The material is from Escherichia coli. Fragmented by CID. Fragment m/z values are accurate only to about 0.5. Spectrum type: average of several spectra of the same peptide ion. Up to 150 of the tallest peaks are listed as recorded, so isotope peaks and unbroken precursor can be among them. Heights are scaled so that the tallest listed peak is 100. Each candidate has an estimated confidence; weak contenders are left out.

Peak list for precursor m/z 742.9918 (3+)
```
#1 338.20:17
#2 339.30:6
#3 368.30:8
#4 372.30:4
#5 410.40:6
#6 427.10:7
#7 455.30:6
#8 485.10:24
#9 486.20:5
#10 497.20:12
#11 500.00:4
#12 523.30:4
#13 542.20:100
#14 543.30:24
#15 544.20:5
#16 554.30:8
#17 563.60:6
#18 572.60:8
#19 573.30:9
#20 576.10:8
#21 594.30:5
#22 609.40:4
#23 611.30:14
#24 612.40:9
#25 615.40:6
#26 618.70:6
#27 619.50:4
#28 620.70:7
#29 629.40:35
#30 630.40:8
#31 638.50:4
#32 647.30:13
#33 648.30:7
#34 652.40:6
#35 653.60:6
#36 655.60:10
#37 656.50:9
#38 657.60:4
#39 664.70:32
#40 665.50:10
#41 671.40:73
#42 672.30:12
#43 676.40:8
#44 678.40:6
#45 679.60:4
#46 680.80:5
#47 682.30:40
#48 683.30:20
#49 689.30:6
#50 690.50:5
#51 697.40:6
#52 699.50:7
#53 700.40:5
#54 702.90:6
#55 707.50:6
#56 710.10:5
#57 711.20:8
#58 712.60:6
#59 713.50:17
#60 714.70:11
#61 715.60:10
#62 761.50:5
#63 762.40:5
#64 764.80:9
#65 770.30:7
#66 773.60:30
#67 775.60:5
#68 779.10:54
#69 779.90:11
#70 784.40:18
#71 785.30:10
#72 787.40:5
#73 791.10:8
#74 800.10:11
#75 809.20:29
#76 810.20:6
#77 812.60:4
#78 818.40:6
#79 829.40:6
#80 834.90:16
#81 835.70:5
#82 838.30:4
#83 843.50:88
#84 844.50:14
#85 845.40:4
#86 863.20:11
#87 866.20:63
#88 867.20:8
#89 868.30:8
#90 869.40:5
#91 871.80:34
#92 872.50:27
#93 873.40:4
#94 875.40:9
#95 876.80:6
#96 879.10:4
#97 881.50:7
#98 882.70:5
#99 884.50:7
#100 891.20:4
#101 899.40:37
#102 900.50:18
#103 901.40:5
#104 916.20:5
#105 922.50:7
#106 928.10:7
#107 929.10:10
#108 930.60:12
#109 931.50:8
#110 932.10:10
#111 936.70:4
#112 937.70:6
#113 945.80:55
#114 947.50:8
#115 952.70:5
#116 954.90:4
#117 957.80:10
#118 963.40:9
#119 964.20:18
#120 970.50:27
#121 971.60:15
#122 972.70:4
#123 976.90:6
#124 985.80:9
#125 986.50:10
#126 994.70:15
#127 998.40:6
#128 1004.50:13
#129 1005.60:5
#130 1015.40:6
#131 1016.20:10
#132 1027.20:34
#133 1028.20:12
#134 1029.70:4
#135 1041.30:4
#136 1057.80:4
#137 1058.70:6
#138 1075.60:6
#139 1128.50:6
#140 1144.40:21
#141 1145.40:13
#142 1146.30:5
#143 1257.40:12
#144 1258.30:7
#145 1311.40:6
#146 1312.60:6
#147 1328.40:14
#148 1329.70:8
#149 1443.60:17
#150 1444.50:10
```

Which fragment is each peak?
mz,ion
338.20,y2+ +YR
671.40,y5+ +EGF
784.40,y6+ +L
899.40,y7+ +D
970.50,y8+ +A
773.60,y13++
809.20,y14++ +A
866.20,y15++ +N
930.60,y16++ +E
994.70,y17++ +Q
497.20,b4+
611.30,b5+ +N
682.30,b6+ +A
868.30,b8+ +GE
1015.40,b9+ +M[Oxidation]
1144.40,b10+ +E
629.40,b11++ +L
664.70,b12++ +A
1443.60,b13+ +D
779.10,b14++ +L
843.50,b15++ +E
871.80,b16++ +G
945.80,b17++ +F
1027.20,b18++ +Y
713.50,b13-H2O++
542.20,y4+ or y9++
672.30,y5+ isotope
683.30,b6+ isotope
785.30,y6+ isotope
869.40,b8+ isotope
900.50,y7+ isotope
971.60,y8+ isotope
1145.40,b10+ isotope
1444.50,b13+ isotope

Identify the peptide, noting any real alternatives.
Q[Gln->pyro-Glu]QQENAGEM[Oxidation]ELADLEGFYR (secure, 99%)